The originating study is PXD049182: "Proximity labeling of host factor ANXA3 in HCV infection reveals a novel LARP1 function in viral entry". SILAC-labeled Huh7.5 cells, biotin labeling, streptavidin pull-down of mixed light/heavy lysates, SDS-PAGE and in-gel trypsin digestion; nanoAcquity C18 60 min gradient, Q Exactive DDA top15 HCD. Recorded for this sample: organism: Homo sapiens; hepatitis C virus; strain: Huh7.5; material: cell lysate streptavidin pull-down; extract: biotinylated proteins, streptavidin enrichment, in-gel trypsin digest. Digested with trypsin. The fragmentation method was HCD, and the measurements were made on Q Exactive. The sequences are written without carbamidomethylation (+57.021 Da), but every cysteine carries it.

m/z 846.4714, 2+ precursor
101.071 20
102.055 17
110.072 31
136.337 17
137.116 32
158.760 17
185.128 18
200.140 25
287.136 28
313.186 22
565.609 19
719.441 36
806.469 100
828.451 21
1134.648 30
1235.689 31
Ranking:
- AVTGQTTQVSPPVIAGR[+10.0083]	0.90
PTMs: a heavy SILAC label on R17
Calculated mass: 1690.9242 Da
Precursor mass error: +2.4 ppm
Bonds covered: 6 of 16
Precursor neutral mass: 1690.928 Da
Labelled peaks:
- 185.128: y1+
- 313.186: y3+
- 719.441: y7+
- 806.469: y8+
- 1134.648: y11+
- 1235.689: y12+
- 287.136: TGQ internal
- 101.071: Q immonium